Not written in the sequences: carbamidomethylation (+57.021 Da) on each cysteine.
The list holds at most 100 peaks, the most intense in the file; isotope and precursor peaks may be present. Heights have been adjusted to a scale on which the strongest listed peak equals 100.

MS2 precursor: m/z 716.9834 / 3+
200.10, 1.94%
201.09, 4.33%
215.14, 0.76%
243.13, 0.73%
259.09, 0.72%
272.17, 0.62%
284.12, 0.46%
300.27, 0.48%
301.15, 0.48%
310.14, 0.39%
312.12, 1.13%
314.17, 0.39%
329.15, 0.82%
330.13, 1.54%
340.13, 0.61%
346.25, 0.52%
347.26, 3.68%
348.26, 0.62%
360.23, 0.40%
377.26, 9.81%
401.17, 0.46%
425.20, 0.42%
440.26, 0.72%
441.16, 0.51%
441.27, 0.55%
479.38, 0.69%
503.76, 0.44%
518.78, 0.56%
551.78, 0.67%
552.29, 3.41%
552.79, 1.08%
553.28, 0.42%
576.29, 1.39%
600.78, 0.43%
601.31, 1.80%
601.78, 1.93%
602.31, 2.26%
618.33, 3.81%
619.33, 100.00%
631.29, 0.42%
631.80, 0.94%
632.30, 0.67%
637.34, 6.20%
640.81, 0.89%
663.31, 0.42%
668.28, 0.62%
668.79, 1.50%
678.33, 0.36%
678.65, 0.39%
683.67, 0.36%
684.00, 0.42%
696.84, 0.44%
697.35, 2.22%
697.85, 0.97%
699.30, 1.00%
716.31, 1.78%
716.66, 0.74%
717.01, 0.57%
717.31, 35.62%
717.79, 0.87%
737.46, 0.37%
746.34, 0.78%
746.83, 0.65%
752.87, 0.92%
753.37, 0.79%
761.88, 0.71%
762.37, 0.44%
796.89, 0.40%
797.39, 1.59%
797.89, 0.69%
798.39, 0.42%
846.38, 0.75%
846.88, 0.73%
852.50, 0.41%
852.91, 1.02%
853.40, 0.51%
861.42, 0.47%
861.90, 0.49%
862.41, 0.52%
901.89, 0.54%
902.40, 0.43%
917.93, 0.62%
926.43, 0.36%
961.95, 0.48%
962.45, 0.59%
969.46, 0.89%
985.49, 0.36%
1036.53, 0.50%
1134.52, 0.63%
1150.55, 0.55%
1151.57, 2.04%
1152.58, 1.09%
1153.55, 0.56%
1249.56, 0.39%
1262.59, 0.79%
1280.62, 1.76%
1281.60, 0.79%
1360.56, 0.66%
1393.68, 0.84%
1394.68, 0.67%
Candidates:
1. GAAEEAELEDS(ph)DDEEK(+4)PVK(+4) (prob. 90%)
Molecular formula: C84H126[2H]8N21O42P | Calculated monoisotopic mass: 2147.9235 Da | Precursor error: +2.3 ppm | Share of listed intensity explained: 14% | Taxon: Homo sapiens | Measured neutral mass: 2147.928 Da | Residues the ladder does not order: G1-A3, A6-E7, L8-E9, S11-D12, P17-K19
Marked peaks: 200.10 [b3+], 301.15 [a4+], 329.15 [b4+], 347.26 [y3+], 348.26 [y3+ isotope], 360.23 [y6-H2O++], 479.38 [y4+], 518.78 [y9-H3PO4++], 576.29 [y10-H3PO4++], 640.81 [y11-H3PO4++], 697.35 [y12-H3PO4++], 697.85 [y12-H3PO4++ isotope], 737.46 [y6+], 746.34 [y12++], 746.83 [y12++ isotope], 761.88 [y13-H3PO4++], 797.39 [y14-H3PO4++], 797.89 [y14-H3PO4++ isotope], 798.39 [y14-H3PO4++ 2nd isotope], 846.38 [y14++], 846.88 [y14++ isotope], 852.50 [y7+], 861.90 [y15-H3PO4++], 862.41 [y15-H3PO4++ isotope], 901.89 [y15-H2O++], 902.40 [y15-H2O++ isotope], 926.43 [y16-H3PO4++], 961.95 [y17-H3PO4++], 962.45 [y17-H3PO4++ isotope], 1036.53 [y9-H3PO4+], 1134.52 [y9+], 1151.57 [y10-H3PO4+], 1152.58 [y10-H3PO4+ isotope], 1249.56 [y10+], 1280.62 [y11-H3PO4+], 1360.56 [y11-H2O+], 1393.68 [y12-H3PO4+], 1394.68 [y12-H3PO4+ isotope]

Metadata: Species of origin: Homo sapiens. Experimental condition: strain: Jurkat (CD22BBz CAR clone) co-incubated with NALM6; material: cells; time: 15 min co-incubation; extract: phosphopeptides (TiO2 and Fe-NTA enrichment); fraction: high pH fraction 5. Proteolysis: trypsin. Instrument and fragmentation method: Q Exactive HF-X, HCD.